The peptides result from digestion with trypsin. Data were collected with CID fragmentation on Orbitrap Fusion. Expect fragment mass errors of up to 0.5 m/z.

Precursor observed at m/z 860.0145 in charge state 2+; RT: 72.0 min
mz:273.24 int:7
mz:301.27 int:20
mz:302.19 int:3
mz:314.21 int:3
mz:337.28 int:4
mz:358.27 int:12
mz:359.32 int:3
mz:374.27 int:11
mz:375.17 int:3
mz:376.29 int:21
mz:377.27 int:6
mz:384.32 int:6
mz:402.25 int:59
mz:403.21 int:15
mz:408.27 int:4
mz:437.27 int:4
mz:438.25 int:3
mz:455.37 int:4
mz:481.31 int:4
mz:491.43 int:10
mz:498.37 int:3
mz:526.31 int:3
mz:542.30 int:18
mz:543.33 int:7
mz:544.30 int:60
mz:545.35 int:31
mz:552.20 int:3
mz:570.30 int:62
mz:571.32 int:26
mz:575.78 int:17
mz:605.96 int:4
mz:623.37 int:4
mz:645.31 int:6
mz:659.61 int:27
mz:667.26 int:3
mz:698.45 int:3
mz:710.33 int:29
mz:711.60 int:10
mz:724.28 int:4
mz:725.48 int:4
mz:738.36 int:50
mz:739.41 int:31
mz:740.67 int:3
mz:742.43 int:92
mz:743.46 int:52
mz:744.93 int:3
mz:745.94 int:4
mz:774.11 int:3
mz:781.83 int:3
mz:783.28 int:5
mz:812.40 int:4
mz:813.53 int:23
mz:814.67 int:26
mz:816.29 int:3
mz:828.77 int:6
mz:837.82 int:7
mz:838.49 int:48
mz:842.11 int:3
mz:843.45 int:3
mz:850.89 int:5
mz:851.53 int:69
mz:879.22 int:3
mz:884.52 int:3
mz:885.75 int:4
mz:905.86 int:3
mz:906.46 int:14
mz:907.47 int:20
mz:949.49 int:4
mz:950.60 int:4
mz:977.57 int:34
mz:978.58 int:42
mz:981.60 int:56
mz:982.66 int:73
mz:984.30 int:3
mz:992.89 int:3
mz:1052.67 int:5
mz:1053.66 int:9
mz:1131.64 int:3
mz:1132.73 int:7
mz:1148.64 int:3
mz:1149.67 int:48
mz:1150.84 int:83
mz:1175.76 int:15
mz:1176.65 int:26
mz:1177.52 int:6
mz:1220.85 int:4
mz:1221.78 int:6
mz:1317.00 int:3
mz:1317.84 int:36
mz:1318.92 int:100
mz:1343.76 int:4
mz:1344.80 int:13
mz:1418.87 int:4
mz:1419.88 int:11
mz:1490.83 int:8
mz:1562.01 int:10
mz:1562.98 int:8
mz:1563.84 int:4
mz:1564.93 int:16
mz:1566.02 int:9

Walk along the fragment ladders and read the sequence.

The precursor ion at m/z 860.0145 carries charge 2+, so its neutral mass is 1718.014 Da.

Stepping through the y ions from the C-terminus, beginning from water plus a proton (19.018):
y1 376.29: +357.27 = K(+229.16)
y3 544.30: +168.01 = a gap that may be A + P (this step gives no order)
y4 645.31: +101.01 = T
y5 742.43: +97.12 = P
y6 813.53: +71.10 = A
y7 884.52: +70.99 = A
y8 981.60: +97.08 = P
y9 1052.67: +71.07 = A
y10 1149.67: +97.00 = P
y11 1220.85: +71.18 = A
y12 1317.84: +96.99 = P
y13 1418.87: +101.03 = T
Last y ion to MH+: 300.15 = A with the terminal +229.16

b series from the N-terminal end, starting value H+ (1.007):
b1 301.27: +300.26 = A with the terminal +229.16
b2 402.25: +100.98 = T
b4 570.30: +168.05 = a gap that may be A + P (this step gives no order)
b5 667.26: +96.96 = P
b6 738.36: +71.10 = A
b8 906.46: +168.10 = a gap that may be A + P (this step gives no order)
b9 977.57: +71.11 = A
b11 1175.76: +198.19 = a gap that may be P + T, or V + V (this step gives no order)
b13 1343.76: +168.00 = a gap that may be A + P (this step gives no order)
(MH+ - H2O) less the final b ion: 357.25 = K(+229.16)

Reading, N- to C-terminus: (tmt)-ATPAPAPAAPT<168.00>K(tmt) (unresolved stretches are given as masses).

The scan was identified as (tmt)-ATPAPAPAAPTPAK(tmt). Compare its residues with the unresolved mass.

PA weighs 168.090, for the gap of 168.00.
Total: 1718.013 Da calculated, 1718.014 Da from the precursor.

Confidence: 99%
Fragment matches: 273.24 a1, 301.27 b1, 358.27 y1-H2O, 374.27 a2, 376.29 y1, 377.27 y1 isotope, 384.32 b2-H2O, 402.25 b2, 403.21 b2 isotope, 481.31 b3-H2O, 491.43 y8^2+, 526.31 y3-H2O, 542.30 a4, 544.30 y3, 570.30 b4, 571.32 b4 isotope, 575.78 y10^2+, 645.31 y4, 659.61 y12^2+, 667.26 b5, 710.33 y13^2+ or a6, 725.48 y5-NH3, 738.36 b6, 739.41 b6 isotope, 742.43 y5, 743.46 y5 isotope, 813.53 y6, 884.52 y7, 906.46 b8, 977.57 b9, 981.60 y8, 1052.67 y9, 1131.64 y10-H2O, 1132.73 y10-NH3, 1149.67 y10, 1175.76 b11, 1220.85 y11, 1317.84 y12, 1343.76 b13, 1418.87 y13